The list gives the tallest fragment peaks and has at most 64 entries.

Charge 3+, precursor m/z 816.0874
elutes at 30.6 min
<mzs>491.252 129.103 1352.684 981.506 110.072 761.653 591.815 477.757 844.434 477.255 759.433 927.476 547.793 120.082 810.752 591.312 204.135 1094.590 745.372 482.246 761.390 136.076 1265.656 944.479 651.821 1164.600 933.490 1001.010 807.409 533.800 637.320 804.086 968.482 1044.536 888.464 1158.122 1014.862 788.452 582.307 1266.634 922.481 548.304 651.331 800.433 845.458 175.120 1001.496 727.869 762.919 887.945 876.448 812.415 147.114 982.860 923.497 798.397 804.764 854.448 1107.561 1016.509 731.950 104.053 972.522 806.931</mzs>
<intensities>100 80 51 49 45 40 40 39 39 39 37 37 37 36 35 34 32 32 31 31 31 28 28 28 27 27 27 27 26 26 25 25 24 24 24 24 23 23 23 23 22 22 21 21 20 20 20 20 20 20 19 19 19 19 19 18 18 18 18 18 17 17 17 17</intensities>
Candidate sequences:
1) MGVADRITHISTGGGASLEFLEGK (0.99)
PTMs: none
Formula: C105H172N30O35S
Theoretical neutral mass: 2445.2322 Da
Mass error: +3.3 ppm
Matched intensity: 48%
Cleavages seen: 13 of 23
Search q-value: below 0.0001
From protein: Phosphoglycerate kinase (pgk, A0A8S0WDY2)
Species: Acididesulfobacillus acetoxydans
Fragment matches: 491.25: b9++ | 129.10: y1-H2O+ | 1352.68: y14+ | 981.51: b9+ | 110.07: H immonium | 591.82: b11++ isotope | 844.43: b8+ | 927.48: b19++ | 547.79: b10++ | 120.08: F immonium | 591.31: b11++ | 204.14: y2+ | 1094.59: b10+ | 482.25: b9-H2O++ | 1265.66: y13+ | 1164.60: y12+ | 1001.01: b20++ | 1044.54: y20++ | 1158.12: y23++ | 582.31: b11-H2O++ | 922.48: y8+ | 147.11: y1+ | 854.45: b18-NH3++ | 1107.56: y11+ | 104.05: M immonium

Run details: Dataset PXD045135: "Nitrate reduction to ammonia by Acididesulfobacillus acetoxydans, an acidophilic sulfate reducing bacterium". Species sampled: Acididesulfobacillus acetoxydans. Sample conditions: strain: DSM 29876; material: cells; medium: anoxic basal medium with glycerol and yeast extract; time: mid-exponential phase; treatment: nitrate as electron acceptor (20 mM nitrate). enzyme=trypsin. Spectra were acquired by HCD fragmentation; the instrument was Orbitrap Exploris 480.